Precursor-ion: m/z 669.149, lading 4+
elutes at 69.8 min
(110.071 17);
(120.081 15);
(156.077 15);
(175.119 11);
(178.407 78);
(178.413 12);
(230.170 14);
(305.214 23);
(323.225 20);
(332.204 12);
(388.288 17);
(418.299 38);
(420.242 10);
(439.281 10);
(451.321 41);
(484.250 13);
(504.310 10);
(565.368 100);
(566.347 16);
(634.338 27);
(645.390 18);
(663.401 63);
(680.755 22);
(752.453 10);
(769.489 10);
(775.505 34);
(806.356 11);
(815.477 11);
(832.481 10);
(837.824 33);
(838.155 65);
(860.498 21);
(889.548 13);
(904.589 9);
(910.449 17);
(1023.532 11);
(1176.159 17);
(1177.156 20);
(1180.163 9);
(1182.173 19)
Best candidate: [+304.2071]-DVDFELIK[+304.2071]VEGK[+304.2071]VGGR
Match probability: 90%
Competing matches: nothing close
PTMs: a TMTpro tag on the N-terminus, a TMTpro tag on K8 and a TMTpro tag on K12
Elemental formula: C102[13C]21H204N24[15N]6O34
Monoisotopic mass: 2672.5683 Da
Share of listed intensity explained: 17%
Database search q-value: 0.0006
Protein's organism: Homo sapiens
Neutral mass: 2672.567 Da
Order not fixed by the main ion series: V2-D3, F4-E5, K8-E10, G11-G15
Matched peaks:
(110.071 17) (unassigned);
(120.081 15) (Imm-F);
(156.077 15) (unassigned);
(175.119 11) (y1);
(178.407 78) (unassigned);
(178.413 12) (unassigned);
(230.170 14) (unassigned);
(305.214 23) (cleaved tag);
(323.225 20) (unassigned);
(332.204 12) (unassigned);
(388.288 17) (unassigned);
(418.299 38) (unassigned);
(420.242 10) (b1);
(439.281 10) (y6^2);
(451.321 41) (unassigned);
(484.250 13) (unassigned);
(504.310 10) (unassigned);
(565.368 100) (unassigned);
(566.347 16) (unassigned);
(634.338 27) (b3);
(645.390 18) (unassigned);
(663.401 63) (unassigned);
(680.755 22) (y13^3);
(752.453 10) (unassigned);
(769.489 10) (y9^2);
(775.505 34) (unassigned);
(806.356 11) (unassigned);
(815.477 11) (unassigned);
(832.481 10) (unassigned);
(837.824 33) (unassigned);
(838.155 65) (unassigned);
(860.498 21) (unassigned);
(889.548 13) (unassigned);
(904.589 9) (unassigned);
(910.449 17) (b5);
(1023.532 11) (b6);
(1176.159 17) (unassigned);
(1177.156 20) (unassigned);
(1180.163 9) (unassigned);
(1182.173 19) (unassigned)

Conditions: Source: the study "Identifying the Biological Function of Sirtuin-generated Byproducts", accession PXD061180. Species sampled: Homo sapiens. Sample details: strain: HCT116; material: cell lysate; extract: soluble fraction after 48-58 °C heat gradient; multiplexed treatments: water control, O-acetyl-ADP-ribose, ADP-ribose, nicotinamide, NAD, AMP (1 mM each). Peptides were generated by digestion with trypsin. Measured on Orbitrap Fusion Lumos (HCD).